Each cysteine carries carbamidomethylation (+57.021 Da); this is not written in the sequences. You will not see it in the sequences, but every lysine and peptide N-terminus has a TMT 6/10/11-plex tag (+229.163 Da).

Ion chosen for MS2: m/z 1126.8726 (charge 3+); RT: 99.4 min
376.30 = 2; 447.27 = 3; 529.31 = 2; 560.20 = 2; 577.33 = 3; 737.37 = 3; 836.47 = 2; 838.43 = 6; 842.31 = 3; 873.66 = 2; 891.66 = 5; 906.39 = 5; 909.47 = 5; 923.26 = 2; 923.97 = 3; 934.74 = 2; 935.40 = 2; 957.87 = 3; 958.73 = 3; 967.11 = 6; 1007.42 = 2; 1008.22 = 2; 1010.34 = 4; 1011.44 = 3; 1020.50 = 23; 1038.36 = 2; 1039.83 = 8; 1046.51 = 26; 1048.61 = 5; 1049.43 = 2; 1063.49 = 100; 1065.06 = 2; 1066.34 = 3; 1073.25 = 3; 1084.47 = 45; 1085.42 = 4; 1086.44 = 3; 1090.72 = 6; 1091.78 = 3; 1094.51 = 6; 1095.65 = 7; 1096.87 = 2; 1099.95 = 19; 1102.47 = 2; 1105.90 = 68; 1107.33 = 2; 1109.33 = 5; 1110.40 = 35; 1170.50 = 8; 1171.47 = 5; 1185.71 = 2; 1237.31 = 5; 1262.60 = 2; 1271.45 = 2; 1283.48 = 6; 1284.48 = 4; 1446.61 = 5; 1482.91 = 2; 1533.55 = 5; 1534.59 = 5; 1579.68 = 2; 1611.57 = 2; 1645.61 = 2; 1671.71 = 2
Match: SVLTM[+15.9949]EPVSFENEHSYLCTATCGSGK 0.99
Calculated mass: 3377.5984 Da
Backbone bonds with an ion: 15 of 25
Peak annotations:
- y1, 376.30
- b3, 529.31
- y4, 577.33
- y5, 737.37
- y6, 838.43
- b6, 906.39
- y7, 909.47
- b15²⁺, 967.11
- y8, 1010.34
- y8 M+1, 1011.44
- b16-H2O²⁺ or b16-NH3²⁺, 1039.83
- b16²⁺, 1048.61
- b8-H2O, 1084.47
- b8-H2O M+1, 1085.42
- y17²⁺, 1095.65
- b8, 1102.47
- y9, 1170.50
- y20²⁺, 1237.31
- y10, 1283.48
- y10 M+1, 1284.48
- y11, 1446.61
- y12, 1533.55
- y12 M+1, 1534.59
- b12, 1579.68

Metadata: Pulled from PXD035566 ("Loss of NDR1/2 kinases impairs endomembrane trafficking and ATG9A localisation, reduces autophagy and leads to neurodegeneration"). The sample originates from Mus musculus. The study asks how loss of the kinases NDR1 and NDR2 in neurons affects brain proteostasis, endocytosis and autophagy. Hippocampi from five neuron-specific Ndr1/2 double knockout mice and five control littermates at postnatal day 20 were TMT 10-plex labelled and analysed for total proteome and phosphoproteome. Only two runs are deposited: one high-pH fraction of the total proteome acquired with two fragmentation methods. The sample: strain: C57BL/6J background; material: hippocampus; time: postnatal day 20; extract: total proteome (phospho-enrichment flow-through), high-pH reversed-phase fraction; tmt mix: 5 control and 5 Ndr1/2 double knockout hippocampi; fraction: high-pH fraction 4. The proteins underwent trypsin digestion. Mass spectrometer Orbitrap Eclipse, fragmentation CID. Fragment tolerance: 0.5 m/z.